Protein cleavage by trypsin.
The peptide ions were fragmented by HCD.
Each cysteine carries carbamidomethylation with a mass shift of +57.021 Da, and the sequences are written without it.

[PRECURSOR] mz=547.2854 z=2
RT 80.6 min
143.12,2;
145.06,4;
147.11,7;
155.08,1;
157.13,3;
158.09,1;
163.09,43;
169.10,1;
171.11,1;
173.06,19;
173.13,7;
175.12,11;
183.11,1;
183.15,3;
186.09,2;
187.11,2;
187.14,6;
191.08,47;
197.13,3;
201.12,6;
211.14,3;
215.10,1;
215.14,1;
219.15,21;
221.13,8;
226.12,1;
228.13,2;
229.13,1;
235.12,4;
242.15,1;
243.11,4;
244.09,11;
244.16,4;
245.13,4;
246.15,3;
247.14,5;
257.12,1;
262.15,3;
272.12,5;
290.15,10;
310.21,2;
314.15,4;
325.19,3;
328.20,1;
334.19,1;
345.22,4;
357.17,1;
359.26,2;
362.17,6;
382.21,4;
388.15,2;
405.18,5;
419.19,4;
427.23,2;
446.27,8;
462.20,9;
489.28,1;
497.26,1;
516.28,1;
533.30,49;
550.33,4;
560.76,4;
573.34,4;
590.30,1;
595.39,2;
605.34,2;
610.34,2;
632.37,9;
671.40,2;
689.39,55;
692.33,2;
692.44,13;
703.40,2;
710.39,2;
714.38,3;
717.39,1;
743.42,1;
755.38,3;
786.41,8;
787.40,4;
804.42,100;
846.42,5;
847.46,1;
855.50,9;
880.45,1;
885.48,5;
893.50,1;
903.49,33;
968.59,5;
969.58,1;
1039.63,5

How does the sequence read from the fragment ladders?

The precursor, m/z 547.2854 with charge state 2+, has neutral mass 1092.556 Da.

y ladder (C-terminus first), start = water + proton (19.018):
y1 175.12: +156.10 = R
y2 246.15: +71.03 = A
y3 345.22: +99.07 = V
y4 446.27: +101.05 = T
y5 533.30: +87.03 = S
y6 632.37: +99.07 = V
y7 689.39: +57.02 = G
y8 804.42: +115.03 = D
y9 903.49: +99.07 = V
Gap from the last y ion to MH+: 190.07 = F with the terminal +43.01

The b ladder begins at 1.007 (a proton) and is read from the N-terminus:
b1 191.08: +190.07 = F with the terminal +43.01
b2 290.15: +99.07 = V
b3 405.18: +115.03 = D
b4 462.20: +57.02 = G

The match is the peptide (+43.01)-FVDGVSTVAR. Its calculated mass is 1092.556 Da.

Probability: 99%
Peak identities:
ion	m/z
internal VA-CO	143.12
internal DG-CO	145.06
y1-NH3+	158.09
a1+	163.09
internal VS-H2O	169.10
internal VA	171.11
internal DG	173.06
internal TV-CO	173.13
y1+	175.12
internal TV-H2O	183.11
internal VS	187.11
b1+	191.08
internal TV	201.12
internal VD	215.10
y2-NH3+	229.13
y2+	246.15
a2+	262.15
internal VDG	272.12
b2+	290.15
y3-NH3+	328.20
y3+	345.22
b3+	405.18
y4+	446.27
b4+	462.20
y5+	533.30
y6+	632.37
y7+	689.39
y8-H2O+	786.41
y8+	804.42
y9-H2O+	885.48
y9+	903.49